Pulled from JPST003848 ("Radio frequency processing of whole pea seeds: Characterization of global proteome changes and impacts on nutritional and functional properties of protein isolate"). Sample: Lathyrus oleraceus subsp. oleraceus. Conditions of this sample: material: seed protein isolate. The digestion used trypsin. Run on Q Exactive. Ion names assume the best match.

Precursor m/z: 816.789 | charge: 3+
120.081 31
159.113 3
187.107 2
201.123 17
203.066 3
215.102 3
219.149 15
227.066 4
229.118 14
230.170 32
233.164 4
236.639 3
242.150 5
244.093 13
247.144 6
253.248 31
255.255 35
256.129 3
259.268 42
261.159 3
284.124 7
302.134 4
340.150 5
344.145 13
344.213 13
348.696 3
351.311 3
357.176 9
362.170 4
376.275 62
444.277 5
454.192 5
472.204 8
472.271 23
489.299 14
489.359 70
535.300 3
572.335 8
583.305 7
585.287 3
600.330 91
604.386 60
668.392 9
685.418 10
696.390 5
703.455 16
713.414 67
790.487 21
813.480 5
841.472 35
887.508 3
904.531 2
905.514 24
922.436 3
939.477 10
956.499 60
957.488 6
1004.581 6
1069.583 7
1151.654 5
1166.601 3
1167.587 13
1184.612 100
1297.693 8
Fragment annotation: y1 at 376.275, y2 at 489.359, y3 at 604.386, y4 at 703.455, y5 at 790.487, y6 at 905.514, y7 at 1004.581, y8 at 1151.654, b1 at 344.213, b2 at 472.271, b3 at 600.330, b4 at 713.414, b5 at 841.472, b6 at 956.499, b7 at 1069.583, b8 at 1184.612, b9 at 1297.693, y6-H2O at 887.508, b3-NH3 at 583.305, b4-NH3 at 696.390, b6-NH3 at 939.477, b8-H2O at 1166.601, b8-NH3 at 1167.587, a2 at 444.277, a3 at 572.335, a4 at 685.418, a5 at 813.480, int(SV-CO) at 159.113, int(SV) at 187.107, int(DL-CO) at 201.123, int(N[+0.9840]S) at 203.066, int(VN[+0.9840]) at 215.102, int(FV-CO) at 219.149, int(DL) at 229.118, int(LF-CO) at 233.164, int(QL) at 242.150, int(QD) at 244.093, int(FV) at 247.144, int(LF) at 261.159, int(VN[+0.9840]S-H2O) at 284.124, int(VN[+0.9840]S) at 302.134, int(DLD) at 344.145, int(LQD) at 357.176, int(FVN[+0.9840]) at 362.170, int(QDLD) at 472.204, imm(F) at 120.081, tag ion at 230.170
Likeliest peptide: [+229.1629]-NQQLQDLDLFVN[+0.9840]SVDLK[+229.1629] (confidence 50%); alternatively [+229.1629]-NQQLQDLDIFVN[+0.9840]SVDIK[+229.1629] (confidence 50%)
Measured neutral mass: 2447.345 Da